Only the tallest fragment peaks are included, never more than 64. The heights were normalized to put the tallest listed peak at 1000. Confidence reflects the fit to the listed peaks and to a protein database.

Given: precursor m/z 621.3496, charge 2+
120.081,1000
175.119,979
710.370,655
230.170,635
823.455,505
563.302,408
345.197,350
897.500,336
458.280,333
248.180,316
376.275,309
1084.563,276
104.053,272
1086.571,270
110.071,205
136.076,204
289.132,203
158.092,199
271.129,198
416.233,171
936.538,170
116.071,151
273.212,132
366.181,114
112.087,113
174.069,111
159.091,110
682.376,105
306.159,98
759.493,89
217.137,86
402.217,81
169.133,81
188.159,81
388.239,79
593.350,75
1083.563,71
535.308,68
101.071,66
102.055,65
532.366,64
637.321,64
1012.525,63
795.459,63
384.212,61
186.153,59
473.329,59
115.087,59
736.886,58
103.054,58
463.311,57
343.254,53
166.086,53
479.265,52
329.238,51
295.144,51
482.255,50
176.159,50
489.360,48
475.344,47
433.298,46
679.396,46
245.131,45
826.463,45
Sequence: (tmt)-DAFFLLMR
Certainty: 0.99
Other contenders: n/a
PTMs: a TMT 6/10/11-plex tag on the N-terminus | Monoisotopic mass: 1240.6841 Da | Error: +0.4 ppm | Share of listed intensity explained: 63% | Backbone bonds with an ion: 7 of 7 | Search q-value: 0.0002 | Residues whose order the peaks leave open: none
Peak labels: 104.053 is M immonium, 112.087 is R-NH3 immonium, 120.081 is F immonium, 158.092 is y1-NH3, 175.119 is y1, 217.137 is int LM-CO, 230.170 is tag ion, 245.131 is int LM, 289.132 is y2-NH3, 295.144 is int FF, 306.159 is y2, 345.197 is b1, 366.181 is int AFF, 388.239 is a2, 402.217 is y3-NH3, 416.233 is b2, 479.265 is int AFFL, 535.308 is a3, 563.302 is b3, 679.396 is y5, 682.376 is a4, 710.370 is b4, 795.459 is a5, 823.455 is b5, 826.463 is y6, 897.500 is y7, 936.538 is b6

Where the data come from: This sample is of Oreochromis niloticus niloticus origin. Digestion enzyme: trypsin. Setup: Q Exactive, HCD.